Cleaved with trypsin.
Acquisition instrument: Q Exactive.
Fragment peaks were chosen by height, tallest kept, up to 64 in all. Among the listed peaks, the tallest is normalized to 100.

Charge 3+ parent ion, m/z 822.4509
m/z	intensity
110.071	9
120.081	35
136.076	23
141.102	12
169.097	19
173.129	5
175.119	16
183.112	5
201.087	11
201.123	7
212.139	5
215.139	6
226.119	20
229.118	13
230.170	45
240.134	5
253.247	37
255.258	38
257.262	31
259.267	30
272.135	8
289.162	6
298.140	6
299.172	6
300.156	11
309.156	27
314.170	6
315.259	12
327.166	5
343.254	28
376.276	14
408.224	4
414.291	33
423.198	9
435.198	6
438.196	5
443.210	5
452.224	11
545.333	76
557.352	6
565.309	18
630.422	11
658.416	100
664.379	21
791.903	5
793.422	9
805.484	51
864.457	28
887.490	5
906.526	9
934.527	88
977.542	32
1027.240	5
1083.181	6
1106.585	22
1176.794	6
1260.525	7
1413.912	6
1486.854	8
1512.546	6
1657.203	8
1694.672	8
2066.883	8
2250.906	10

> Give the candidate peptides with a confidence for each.
[TMT6plex]-LAMLFEPAGTVEIAEVIYNR
Probability correct: 0.99

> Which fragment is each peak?
120.081 imm(F)
136.076 imm(Y)
141.102 PA-CO internal
169.097 PA internal
173.129 TV-CO internal
175.119 y1
183.112 TV-H2O internal
201.087 AE internal
201.123 TV internal
226.119 PAG internal
229.118 VE internal
230.170 cleaved tag
272.135 y2-NH3
289.162 y2
298.140 EPA internal
300.156 AEV internal
314.170 EIA internal
315.259 a1
327.166 PAGT internal
343.254 b1
414.291 b2
435.198 y3-NH3
443.210 EIAE internal
452.224 y3
545.333 b3
565.309 y4
630.422 a4
658.416 b4
664.379 y5
793.422 y6
805.484 b5
864.457 y7
906.526 a6
934.527 b6
977.542 y8
1106.585 y9

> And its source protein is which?
31 kDa ribonucleoprotein (KIW84_011798, A0A9D5BFW5, Pisum sativum), residues 281 to 300 (other genes whose proteins hold it: 2).

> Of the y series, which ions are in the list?
y1, y2, y3, y4, y5, y6, y7, y8 and y9.